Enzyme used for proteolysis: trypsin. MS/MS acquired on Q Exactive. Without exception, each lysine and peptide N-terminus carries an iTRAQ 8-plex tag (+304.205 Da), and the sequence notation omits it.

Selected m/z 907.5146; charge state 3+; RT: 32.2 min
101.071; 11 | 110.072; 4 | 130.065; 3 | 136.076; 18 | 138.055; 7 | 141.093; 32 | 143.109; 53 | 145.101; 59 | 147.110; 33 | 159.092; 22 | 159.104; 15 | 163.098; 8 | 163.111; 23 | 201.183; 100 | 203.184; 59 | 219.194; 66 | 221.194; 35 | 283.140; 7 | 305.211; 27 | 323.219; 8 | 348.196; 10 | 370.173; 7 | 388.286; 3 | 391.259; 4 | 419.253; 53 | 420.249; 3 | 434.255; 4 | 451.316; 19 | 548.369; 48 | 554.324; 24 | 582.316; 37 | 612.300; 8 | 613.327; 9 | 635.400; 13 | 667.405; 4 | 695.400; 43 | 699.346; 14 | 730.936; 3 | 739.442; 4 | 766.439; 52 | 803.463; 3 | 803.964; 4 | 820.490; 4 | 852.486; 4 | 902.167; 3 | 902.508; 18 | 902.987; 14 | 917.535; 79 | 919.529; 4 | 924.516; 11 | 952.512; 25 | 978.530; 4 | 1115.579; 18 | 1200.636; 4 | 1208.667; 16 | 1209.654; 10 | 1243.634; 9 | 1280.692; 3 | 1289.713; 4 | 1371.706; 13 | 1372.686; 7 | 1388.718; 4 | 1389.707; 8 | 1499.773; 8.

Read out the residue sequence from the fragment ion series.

For the precursor at m/z 907.5146 in charge state 3+, the neutral mass is 2719.522 Da.

In the y series, reading runs from the C-terminus and begins at water plus a proton (19.018):
y1 451.316: +432.298 = K(+304.21)
y2 548.369: +97.053 = P
y3 635.400: +87.031 = S
y ion 917.535: +282.135 = a gap, not read here
From the end of the y ladder to the whole peptide (MH+): 1802.99 = a gap, not read here

The b-ion series, read from the N-terminus, with a start of 1.007 (one proton):
b1 419.253: +418.246 = N with the terminal +304.21
b2 582.316: +163.063 = Y
b3 695.400: +113.084 = L/I
b4 766.439: +71.039 = A
b5 952.512: +186.073 = W
b6 1115.579: +163.067 = Y
b7 1243.634: +128.055 = Q
b8 1371.706: +128.072 = Q

b 1371.706 plus y 917.535 differs from the neutral mass plus two protons by 432.30 = K(+304.21)

So far the sequence reads NYLAWYQQK[gap 282.135]SPK, with masses in place of the unread parts. Read L as L or I.

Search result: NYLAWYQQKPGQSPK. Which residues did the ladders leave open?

PGQ accounts for the 282.135 gap (calc. 282.133).
The peptide's calculated mass is 2719.521 Da.

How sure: 99%
Peaks accounted for: {"y1": 451.316, "y2": 548.369, "y3": 635.400, "y6": 917.535, "y8²⁺": 739.442, "b1": 419.253, "b2": 582.316, "b3": 695.400, "b4": 766.439, "b5": 952.512, "b6": 1115.579, "b7": 1243.634, "b8": 1371.706, "b9²⁺": 902.508, "y5-NH3": 803.463, "y8-NH3²⁺": 730.936, "a1": 391.259, "a2": 554.324, "a3": 667.405, "a5": 924.516, "int. PGQ": 283.140, "int. PGQS": 370.173, "int. YQQK": 852.486, "immonium Q": 101.071, "immonium Y": 136.076, "immonium W": 159.092, "intact tag": 305.211}